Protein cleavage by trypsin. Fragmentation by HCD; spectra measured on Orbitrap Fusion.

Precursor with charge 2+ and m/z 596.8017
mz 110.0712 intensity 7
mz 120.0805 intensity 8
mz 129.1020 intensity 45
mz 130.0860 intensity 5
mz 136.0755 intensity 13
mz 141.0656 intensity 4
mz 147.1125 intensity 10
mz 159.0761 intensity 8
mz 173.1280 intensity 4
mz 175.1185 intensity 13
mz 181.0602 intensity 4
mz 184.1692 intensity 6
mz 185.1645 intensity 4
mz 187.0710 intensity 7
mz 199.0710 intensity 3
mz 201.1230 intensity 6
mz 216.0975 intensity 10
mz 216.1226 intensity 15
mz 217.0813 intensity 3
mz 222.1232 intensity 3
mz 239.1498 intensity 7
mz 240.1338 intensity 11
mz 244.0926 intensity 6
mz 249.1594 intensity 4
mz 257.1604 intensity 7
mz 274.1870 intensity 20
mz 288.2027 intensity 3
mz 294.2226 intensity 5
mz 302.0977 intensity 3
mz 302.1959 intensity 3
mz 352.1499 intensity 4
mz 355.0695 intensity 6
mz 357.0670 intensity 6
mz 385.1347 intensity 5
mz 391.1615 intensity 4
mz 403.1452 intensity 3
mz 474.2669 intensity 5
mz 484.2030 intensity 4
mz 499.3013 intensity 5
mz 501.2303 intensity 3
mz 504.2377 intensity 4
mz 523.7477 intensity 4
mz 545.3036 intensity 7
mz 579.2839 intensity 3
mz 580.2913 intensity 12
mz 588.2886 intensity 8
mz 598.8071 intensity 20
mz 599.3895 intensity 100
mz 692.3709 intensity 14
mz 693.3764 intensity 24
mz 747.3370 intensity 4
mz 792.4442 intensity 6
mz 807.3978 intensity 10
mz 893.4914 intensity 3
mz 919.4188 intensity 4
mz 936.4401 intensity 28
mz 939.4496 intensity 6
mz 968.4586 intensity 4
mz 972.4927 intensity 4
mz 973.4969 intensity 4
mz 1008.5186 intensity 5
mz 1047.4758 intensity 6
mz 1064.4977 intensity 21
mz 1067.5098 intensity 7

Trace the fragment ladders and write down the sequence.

A precursor at m/z 596.8017 with charge 2+ means a neutral mass of 1191.589 Da.

y series, C-terminal residue first, counted from water plus a proton (19.018):
y1 175.1185: +156.1007 = R
y2 274.1870: +99.0685 = V
y4 474.2669: +200.0799 = a gap (could be A + E, in either order)
y5 545.3036: +71.0367 = A
y6 692.3709: +147.0673 = F
y7 807.3978: +115.0269 = D
y8 936.4401: +129.0423 = E
y9 1064.4977: +128.0576 = Q
Last y ion to whole peptide (MH+): 128.10 = K

In the b series, reading runs from the N-terminus and begins at a proton (1.007):
b2 257.1604: +256.1531 = a gap (could be K + Q, in either order)
b4 501.2303: +244.0699 = a gap (could be D + E, or M(+15.99) + P, in either order)
b? 919.4188: +418.1885 = a gap, not read here
From the last b ion to the whole peptide (MH+ - H2O): 255.17 = a gap (could be R + V, in either order)

These singly charged ions give only part of the sequence: KQEDFA(200.0799 Da)VR.

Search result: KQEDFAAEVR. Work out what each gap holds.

AE accounts for the 200.0799 gap (calc. 200.080).
Total: 1191.588 Da calculated, 1191.589 Da from the precursor.

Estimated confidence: almost certain
Ion assignments: 120.08 = immonium F, 175.12 = y1, 239.15 = b2-H2O, 240.13 = b2-NH3, 257.16 = b2, 274.19 = y2, 474.27 = y4, 484.20 = b4-NH3, 501.23 = b4, 523.75 = y9-H2O^2, 545.30 = y5, 588.29 = p-NH3^2, 692.37 = y6, 807.40 = y7, 919.42 = b8, 936.44 = y8, 1047.48 = y9-NH3, 1064.50 = y9